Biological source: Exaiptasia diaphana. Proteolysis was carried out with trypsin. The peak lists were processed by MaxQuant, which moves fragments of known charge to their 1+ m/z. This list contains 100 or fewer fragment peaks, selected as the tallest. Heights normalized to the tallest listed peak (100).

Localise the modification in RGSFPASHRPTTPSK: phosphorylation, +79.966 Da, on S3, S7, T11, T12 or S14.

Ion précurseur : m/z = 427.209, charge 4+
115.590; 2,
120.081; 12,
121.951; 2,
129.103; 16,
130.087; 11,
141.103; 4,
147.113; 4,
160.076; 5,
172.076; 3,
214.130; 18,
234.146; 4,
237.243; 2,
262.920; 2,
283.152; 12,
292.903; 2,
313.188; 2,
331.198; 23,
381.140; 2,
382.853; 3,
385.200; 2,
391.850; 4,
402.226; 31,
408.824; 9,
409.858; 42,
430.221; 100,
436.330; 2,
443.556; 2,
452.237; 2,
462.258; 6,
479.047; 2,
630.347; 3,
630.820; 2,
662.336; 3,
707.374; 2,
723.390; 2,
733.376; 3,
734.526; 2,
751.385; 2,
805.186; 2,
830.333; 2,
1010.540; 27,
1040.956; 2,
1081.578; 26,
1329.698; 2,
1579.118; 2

Result: site S3, RGS(+79.97)FPASHRPTTPSK. The assignment to S3 agrees with y9 at 1010.540 and y10 at 1081.578, while the assignment to S7 does not. ion(s): y8(2+) at 462.258, y9 at 1010.540 and y10 at 1081.578 | fits: S3 | does not fit: T11. Modification at S3 explains y8(2+) at 462.258, y9 at 1010.540 and y10 at 1081.578; modification at T12 does not.

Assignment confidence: very strong
Peak identities:
* 120.081 = imm. F
* 129.103 = y1-H2O
* 130.087 = y1-NH3
* 147.113 = y1
* 214.130 = b2
* 234.146 = y2
* 283.152 = b3-H3PO4
* 313.188 = y3-H2O
* 331.198 = y3
* 391.850 = b10(3+)
* 430.221 = b4-H3PO4
* 452.237 = internal ASHR
* 462.258 = y8(2+)
* 630.347 = y6
* 1010.540 = y9
* 1081.578 = y10